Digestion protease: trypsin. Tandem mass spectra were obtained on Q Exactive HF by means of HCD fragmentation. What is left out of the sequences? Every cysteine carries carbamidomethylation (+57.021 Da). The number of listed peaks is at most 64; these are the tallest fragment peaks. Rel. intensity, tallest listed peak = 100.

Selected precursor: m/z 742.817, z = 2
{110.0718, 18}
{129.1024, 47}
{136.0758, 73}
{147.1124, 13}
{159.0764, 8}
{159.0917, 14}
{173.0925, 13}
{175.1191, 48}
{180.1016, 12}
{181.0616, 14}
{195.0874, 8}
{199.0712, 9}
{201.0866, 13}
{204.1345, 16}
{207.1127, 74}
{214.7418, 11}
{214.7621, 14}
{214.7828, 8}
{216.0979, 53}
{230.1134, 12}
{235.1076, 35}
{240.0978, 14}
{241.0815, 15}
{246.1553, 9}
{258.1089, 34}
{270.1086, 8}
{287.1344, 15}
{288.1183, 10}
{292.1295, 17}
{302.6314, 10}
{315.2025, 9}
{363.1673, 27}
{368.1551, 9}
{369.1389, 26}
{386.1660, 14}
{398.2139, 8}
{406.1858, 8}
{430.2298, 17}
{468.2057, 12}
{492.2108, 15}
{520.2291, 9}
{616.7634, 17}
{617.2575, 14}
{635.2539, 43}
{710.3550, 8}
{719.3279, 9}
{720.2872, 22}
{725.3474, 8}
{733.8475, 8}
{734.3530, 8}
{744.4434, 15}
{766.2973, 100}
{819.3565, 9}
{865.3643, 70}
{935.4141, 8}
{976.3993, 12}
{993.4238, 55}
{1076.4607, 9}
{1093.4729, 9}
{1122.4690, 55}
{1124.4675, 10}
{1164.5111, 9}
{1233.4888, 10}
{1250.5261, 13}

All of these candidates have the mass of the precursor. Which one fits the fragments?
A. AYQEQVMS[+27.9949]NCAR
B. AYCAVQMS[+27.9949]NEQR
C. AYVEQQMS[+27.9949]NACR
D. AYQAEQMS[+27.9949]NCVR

Option A: AYQEQVMS[+27.9949]NCAR. Matched ions (b and y): 14 for A, 3 for B, 8 for C and 5 for D.

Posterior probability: 0.90
Annotated peaks: 136.0758 Imm-Y, 175.1191 y1, 207.1127 a2, 230.1134 internal QE-CO, 235.1076 b2, 240.0978 internal QE-H2O, 246.1553 y2, 258.1089 internal QE, 292.1295 internal YQ, 363.1673 b3, 368.1551 internal QEQ-H2O, 386.1660 internal QEQ, 406.1858 y3, 492.2108 b4, 520.2291 y4, 616.7634 y10-H2O^2, 635.2539 y5, 719.3279 b6, 766.2973 y6, 865.3643 y7, 976.3993 y8-NH3, 993.4238 y8, 1122.4690 y9, 1233.4888 y10-NH3, 1250.5261 y10